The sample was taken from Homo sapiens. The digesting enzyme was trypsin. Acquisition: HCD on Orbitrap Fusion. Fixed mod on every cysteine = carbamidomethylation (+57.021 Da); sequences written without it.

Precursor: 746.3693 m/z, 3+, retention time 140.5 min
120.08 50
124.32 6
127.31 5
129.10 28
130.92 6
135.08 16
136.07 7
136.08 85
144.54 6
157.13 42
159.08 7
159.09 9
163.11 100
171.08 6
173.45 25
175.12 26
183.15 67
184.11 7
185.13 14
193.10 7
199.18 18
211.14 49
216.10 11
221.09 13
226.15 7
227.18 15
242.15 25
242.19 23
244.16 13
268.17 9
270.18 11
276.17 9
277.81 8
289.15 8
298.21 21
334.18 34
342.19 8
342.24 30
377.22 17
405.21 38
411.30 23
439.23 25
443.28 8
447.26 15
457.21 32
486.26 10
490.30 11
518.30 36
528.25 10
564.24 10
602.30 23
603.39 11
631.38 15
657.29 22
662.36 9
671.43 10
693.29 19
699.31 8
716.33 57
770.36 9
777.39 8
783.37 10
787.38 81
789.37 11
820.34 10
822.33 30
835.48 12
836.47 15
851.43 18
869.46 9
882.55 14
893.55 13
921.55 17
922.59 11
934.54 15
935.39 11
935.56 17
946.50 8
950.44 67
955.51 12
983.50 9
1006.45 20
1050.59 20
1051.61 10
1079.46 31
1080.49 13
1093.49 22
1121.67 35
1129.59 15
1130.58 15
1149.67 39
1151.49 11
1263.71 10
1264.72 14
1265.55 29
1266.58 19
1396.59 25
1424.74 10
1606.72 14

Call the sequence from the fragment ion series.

In neutral form, the 3+ precursor at m/z 746.3693 has a mass of 2236.086 Da.

y series, reading in from the C-terminus, initial value water plus a proton (19.018):
y1 175.12: +156.10 = R
y2 276.17: +101.05 = T
y3 439.23: +163.06 = Y
y4 602.30: +163.07 = Y
y5 716.33: +114.03 = N
y6 787.38: +71.05 = A
y7 950.44: +163.06 = Y
y? 1265.55: +315.11 = a gap consistent with E + W
y? 1396.59: +131.04 = M
y? 1606.72: +210.13 = a gap consistent with L/I + P
The last y ion falls 630.37 short of MH+, which corresponds to a gap, left open

b-ion series, N-terminus onward, starting at 1.007 (a proton):
b2 185.13: +184.12 = a gap consistent with A + L/I
b3 242.15: +57.02 = G
b4 405.21: +163.06 = Y
b5 518.30: +113.09 = L/I
b6 631.38: +113.08 = L/I

That gives <gap 184.12>GYLL<gap 210.13>M<gap 315.11>YANYYTR; these steps do not settle the rest. Read L as L or I.

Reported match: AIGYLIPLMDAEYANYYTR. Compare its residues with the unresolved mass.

AI accounts for the 184.12 gap (calc. 184.121).
PL accounts for the 210.13 gap (calc. 210.137).
DAE accounts for the 315.11 gap (calc. 315.107).
The whole peptide comes to 2236.087 Da, against 2236.086 measured.

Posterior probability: 99%
Fragment assignments:
m/z 175.12: y1
m/z 276.17: y2
m/z 439.23: y3
m/z 602.30: y4
m/z 716.33: y5
m/z 787.38: y6
m/z 950.44: y7
m/z 1265.55: y10
m/z 1396.59: y11
m/z 1606.72: y13
m/z 185.13: b2
m/z 242.15: b3
m/z 405.21: b4
m/z 518.30: b5
m/z 631.38: b6
m/z 699.31: y5-NH3
m/z 770.36: y6-NH3
m/z 157.13: a2
m/z 377.22: a4
m/z 490.30: a5
m/z 334.18: int IGY
m/z 342.19: int PLM
m/z 447.26: int IGYL
m/z 457.21: int PLMD
m/z 528.25: int PLMDA
m/z 657.29: int PLMDAE
m/z 136.08: immonium Y